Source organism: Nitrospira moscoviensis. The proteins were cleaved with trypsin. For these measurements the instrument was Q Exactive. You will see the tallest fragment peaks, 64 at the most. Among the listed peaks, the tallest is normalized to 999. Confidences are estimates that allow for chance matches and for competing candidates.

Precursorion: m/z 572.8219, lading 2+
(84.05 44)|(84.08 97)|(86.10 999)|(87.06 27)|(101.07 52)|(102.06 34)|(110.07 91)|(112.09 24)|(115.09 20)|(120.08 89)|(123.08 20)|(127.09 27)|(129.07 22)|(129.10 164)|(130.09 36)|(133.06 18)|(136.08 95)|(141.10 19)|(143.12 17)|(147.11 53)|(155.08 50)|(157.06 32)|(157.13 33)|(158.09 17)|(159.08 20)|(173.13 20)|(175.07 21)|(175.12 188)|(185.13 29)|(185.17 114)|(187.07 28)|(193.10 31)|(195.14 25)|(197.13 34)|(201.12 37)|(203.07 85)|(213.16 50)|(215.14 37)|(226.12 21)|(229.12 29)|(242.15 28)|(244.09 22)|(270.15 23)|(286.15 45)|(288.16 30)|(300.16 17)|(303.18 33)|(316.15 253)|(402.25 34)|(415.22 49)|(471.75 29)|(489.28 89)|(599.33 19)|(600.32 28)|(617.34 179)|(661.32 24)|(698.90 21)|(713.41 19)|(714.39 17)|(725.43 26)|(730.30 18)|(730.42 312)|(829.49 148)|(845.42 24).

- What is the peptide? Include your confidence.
  SDIVLQSVQR [0.99]

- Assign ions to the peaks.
  84.05	immonium Q-17
86.10	immonium L/I
101.07	immonium Q
112.09	immonium R-17
158.09	y1-17
175.07	a2
175.12	y1
185.17	internal IV-28
201.12	internal DI-28
203.07	b2
213.16	internal IV
229.12	internal DI
242.15	internal LQ
286.15	y2-17
288.16	a3
303.18	y2
316.15	b3
402.25	y3
415.22	b4
489.28	y4
599.33	y5-18
600.32	y5-17
617.34	y5
730.42	y6
829.49	y7

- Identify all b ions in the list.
  b2, b3 and b4.

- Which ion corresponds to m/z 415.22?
  That peak, m/z 415.22, is b4: the first 4 residues (SDIV), charge 1+.

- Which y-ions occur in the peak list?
  y1, y2, y3, y4, y5, y6 and y7.